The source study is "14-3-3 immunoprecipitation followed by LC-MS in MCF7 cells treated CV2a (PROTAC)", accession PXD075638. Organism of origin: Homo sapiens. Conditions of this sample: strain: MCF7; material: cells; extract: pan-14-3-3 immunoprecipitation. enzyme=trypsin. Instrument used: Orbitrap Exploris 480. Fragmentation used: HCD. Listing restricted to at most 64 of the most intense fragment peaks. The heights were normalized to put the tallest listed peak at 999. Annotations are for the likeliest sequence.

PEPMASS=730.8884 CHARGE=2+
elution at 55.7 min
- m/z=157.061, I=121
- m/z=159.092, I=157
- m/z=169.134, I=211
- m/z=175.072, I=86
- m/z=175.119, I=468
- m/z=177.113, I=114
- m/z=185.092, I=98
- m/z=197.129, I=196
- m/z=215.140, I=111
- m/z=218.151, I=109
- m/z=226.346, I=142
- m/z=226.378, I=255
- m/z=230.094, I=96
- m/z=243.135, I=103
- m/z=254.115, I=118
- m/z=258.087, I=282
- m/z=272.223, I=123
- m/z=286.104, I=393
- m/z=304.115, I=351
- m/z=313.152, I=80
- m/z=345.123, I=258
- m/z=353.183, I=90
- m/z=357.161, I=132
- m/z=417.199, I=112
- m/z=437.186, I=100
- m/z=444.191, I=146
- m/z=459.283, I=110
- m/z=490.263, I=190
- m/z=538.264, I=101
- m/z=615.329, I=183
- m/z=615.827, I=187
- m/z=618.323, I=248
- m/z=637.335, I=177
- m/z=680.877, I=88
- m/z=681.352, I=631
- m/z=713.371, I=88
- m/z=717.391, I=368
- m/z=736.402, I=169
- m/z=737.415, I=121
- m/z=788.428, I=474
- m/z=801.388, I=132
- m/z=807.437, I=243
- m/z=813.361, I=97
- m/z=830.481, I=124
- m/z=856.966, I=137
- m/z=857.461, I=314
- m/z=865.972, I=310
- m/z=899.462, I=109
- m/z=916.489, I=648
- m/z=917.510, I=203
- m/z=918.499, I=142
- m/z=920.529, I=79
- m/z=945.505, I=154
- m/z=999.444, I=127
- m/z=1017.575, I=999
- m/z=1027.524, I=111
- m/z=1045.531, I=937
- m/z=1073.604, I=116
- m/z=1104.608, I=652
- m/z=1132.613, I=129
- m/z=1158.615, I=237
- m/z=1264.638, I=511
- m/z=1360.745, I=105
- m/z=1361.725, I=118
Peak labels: 175.119: y1 +R, 538.264: y4 +AYE, 637.335: y5 +V, 736.402: y6 +V, 807.437: y7 +A, 920.529: y8 +L, 1017.575: y9 +P, 1104.608: y10 +S, 1264.638: y11 +C(+57.02), 681.352: y12(2+) +P, 197.129: b2 +VP, 357.161: b3 +C(+57.02), 444.191: b4 +S, 169.134: a2, 345.123: internal PC(+57.02)S
First choice: VPC(+57.02)SPLAVVAYER
Est. probability: 90%
Modified residues: carbamidomethylation on C3
Molecular formula: C65H105N17O19S
Theoretical neutral mass: 1459.7493 Da
Mass error: +8.8 ppm
Bond coverage: 10 of 12
Source protein: Protein GREB1 (GREB1, Q4ZG55)
Protein's organism: Homo sapiens
Order not shown by the fragments: A10-E12
Apparently also in the isolation window: SSEIEQAVQSLDR [z=2] - 175.072: b2, 304.115: b3, 417.199: b4, 490.263: y4, 618.323: y5, 717.391: y6, 788.428: y7, 916.489: y8, 1045.531: y9, 1158.615: y10